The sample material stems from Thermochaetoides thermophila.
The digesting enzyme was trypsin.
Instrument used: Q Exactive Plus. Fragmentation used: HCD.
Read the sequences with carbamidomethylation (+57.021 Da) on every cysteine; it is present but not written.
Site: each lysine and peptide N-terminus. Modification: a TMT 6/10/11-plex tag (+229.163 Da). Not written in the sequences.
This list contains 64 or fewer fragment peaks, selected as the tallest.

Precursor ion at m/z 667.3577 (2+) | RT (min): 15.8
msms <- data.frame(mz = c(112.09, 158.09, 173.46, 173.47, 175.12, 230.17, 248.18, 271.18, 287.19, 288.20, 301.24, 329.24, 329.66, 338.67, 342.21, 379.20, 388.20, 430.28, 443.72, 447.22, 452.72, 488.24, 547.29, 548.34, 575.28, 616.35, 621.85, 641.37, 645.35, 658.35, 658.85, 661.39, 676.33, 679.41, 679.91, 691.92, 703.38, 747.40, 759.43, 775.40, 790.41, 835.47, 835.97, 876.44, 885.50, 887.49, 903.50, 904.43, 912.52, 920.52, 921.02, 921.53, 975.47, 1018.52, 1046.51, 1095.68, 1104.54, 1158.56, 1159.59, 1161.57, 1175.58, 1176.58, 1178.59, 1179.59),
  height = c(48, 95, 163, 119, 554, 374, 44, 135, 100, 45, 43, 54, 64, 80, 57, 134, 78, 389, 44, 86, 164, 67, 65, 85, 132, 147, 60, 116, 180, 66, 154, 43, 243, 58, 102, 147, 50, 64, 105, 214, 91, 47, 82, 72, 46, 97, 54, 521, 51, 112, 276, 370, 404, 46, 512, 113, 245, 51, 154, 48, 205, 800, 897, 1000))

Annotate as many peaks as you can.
[(175.12, "y1 +R"), (288.20, "y2 +L"), (430.28, "y4 +AA"), (759.43, "y7 +TVE"), (887.49, "y8 +Q"), (287.19, "b1 +G"), (447.22, "b2 +C"), (575.28, "b3 +Q"), (676.33, "b4 +T"), (775.40, "b5 +V"), (904.43, "b6 +E"), (975.47, "b7 +A"), (1046.51, "b8 +A"), (1159.59, "b9 +L"), (158.09, "y1-NH3"), (271.18, "y2-NH3"), (342.21, "y3-NH3"), (547.29, "a3"), (747.40, "a5"), (876.44, "a6"), (1018.52, "a8"), (658.35, "p-H2O++"), (658.85, "p-NH3++"), (112.09, "imm. R-NH3"), (230.17, "cleaved tag")]

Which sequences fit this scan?
1. GCQTVEAALR (prob. 99%)
Further peaks fit a co-eluting peptide: VATDSSLPKPIQQR, 3+, precursor 666.73. Ions: b4 616.35, y5 641.37, b5 703.38, b6 790.41, b7 903.50, y7 1095.68